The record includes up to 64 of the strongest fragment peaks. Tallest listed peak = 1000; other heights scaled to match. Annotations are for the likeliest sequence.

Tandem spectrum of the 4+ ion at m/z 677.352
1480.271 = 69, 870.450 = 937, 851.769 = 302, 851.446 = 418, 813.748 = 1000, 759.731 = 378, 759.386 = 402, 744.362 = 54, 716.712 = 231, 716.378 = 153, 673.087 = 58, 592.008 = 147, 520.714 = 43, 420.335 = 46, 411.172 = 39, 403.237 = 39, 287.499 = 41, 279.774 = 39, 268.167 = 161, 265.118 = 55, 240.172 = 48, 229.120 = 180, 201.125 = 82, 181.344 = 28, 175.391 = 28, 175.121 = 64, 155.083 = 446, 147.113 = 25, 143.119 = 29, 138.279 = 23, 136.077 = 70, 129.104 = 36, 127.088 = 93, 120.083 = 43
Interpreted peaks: F immonium 120.083 | a2 127.088 | Y immonium 136.077 | b2 155.083 | y1 175.121 | int(VT) 201.125 | a3 240.172 | b3 268.167 | y15^3+ 592.008 | y18^3+ 716.378 | y18^3+ M+1 716.712 | y19^3+ 759.386 | y20^3+ 813.748 | y21^3+ 851.446 | y22^3+ 870.450
First choice: PGIYEDEEGRTWVTVVVRFNPSR (0.90)
Chemical formula: C121H184N34O37
Calculated monoisotopic mass: 2705.3562 Da
Backbone bonds with an ion: 7 of 22

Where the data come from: The sample derives from Homo sapiens. Peptides were generated by digestion with trypsin. Fragmentation = HCD.